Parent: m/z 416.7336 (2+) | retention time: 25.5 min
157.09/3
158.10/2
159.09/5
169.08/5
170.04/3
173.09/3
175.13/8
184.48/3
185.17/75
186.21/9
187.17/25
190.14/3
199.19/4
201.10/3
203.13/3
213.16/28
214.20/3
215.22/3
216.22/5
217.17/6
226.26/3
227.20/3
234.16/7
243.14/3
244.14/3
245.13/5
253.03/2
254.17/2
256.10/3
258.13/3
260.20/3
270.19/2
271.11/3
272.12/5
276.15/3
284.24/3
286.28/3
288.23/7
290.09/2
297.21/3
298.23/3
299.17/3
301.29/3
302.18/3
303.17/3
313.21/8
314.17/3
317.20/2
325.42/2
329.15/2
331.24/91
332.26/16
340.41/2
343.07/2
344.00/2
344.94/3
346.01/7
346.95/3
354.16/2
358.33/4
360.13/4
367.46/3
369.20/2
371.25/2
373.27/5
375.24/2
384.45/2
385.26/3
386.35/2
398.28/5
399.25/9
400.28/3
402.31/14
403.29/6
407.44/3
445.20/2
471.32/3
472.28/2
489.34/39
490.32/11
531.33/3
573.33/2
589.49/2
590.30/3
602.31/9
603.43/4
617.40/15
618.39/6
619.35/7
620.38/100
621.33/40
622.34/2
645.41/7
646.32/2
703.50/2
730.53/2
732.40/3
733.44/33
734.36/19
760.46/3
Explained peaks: y6 = 620.38 | y3 = 331.24 | a2 = 185.17 | y6 isotope = 621.33 | y5 = 489.34 | y7 = 733.44 | b2 = 213.16 | y7 isotope = 734.36 | y4 = 402.31 | y5 isotope = 490.32 | y6-H2O = 602.31 | y3-H2O = 313.21 | y2 = 234.16 | y2-NH3 = 217.17 | y2-H2O = 216.22 | y6-H2O isotope = 603.43 | y4-NH3 = 385.26 | y5-H2O = 471.32
Sequence: VIMSAPSK (tentative); else VLMSAPSK (tentative)
Leucine and isoleucine cannot be told apart here.

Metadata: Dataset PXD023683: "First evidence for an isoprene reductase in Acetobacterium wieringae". Experimental condition: organism: enrichment culture (Acetobacterium wieringae and Comamonas sp.); material: cells; medium: H2/bicarbonate minimal medium; treatment: no isoprene; time: 10 days. The proteins had been digested by trypsin. Fragmentation was carried out by HCD, with Orbitrap Fusion Lumos as the instrument. Fragment masses are of low resolution, good to about 0.5 m/z.